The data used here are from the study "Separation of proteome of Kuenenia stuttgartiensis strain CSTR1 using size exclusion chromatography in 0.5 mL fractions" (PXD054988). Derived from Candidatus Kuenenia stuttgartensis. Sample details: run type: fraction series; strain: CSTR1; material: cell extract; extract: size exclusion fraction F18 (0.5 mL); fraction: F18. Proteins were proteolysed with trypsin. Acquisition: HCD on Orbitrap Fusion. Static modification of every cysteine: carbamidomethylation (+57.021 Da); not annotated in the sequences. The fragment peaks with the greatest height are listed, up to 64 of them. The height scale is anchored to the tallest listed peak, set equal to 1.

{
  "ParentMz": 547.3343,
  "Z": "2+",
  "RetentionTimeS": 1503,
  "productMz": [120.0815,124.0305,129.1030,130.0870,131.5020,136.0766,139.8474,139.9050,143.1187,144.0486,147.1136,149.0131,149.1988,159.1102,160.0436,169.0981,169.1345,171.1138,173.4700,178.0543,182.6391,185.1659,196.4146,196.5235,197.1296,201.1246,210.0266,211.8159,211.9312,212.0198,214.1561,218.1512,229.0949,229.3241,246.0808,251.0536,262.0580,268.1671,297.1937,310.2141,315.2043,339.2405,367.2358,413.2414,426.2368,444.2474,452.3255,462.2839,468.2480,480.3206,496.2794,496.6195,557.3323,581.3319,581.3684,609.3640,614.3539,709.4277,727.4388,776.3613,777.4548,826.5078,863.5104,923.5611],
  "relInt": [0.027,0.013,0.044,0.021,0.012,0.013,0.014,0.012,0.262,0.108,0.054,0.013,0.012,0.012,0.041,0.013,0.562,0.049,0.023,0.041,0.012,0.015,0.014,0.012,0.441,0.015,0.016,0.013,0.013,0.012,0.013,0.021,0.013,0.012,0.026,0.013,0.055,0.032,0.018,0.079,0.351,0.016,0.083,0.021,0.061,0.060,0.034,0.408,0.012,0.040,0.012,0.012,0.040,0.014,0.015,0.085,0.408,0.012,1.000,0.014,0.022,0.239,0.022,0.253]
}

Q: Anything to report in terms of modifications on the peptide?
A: None.

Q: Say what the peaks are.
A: y1 +K = 147.11, y2 +A = 218.15, y3 +P = 315.20, y4 +E = 444.25, y5 +I = 557.33, y6 +G = 614.35, y7 +L = 727.44, y8 +V = 826.51, y9 +P = 923.56, y9^2+ = 462.28, b2 +GI = 171.11, b3 +P = 268.17, b4 +V = 367.24, b5 +L = 480.32, y1-18 = 129.10, y1-17 = 130.09, y2-17 = 201.12, y3-18 = 297.19, y4-18 = 426.24, y7-18 = 709.43, a2 = 143.12, a4 = 339.24, a5 = 452.33, PA internal = 169.10, PV-28 internal = 169.13, PV internal = 197.13, IPV internal = 310.21, LGIE internal = 413.24, PVLGIE internal = 609.36

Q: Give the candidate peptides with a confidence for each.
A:
  GIPVLGIEPAK, 99%

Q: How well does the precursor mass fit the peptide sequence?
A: Calculated m/z 547.3344 implies an error of -0.2 ppm.

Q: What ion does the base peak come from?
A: Ion y7 is the peak at m/z 727.4388: the last 7 residues (LGIEPAK), charge 1+.

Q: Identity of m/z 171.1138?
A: You are looking at b2 at m/z 171.1138, which corresponds to the first 2 residues (GI), charge 1+.

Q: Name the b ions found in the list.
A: b2, b3, b4 and b5.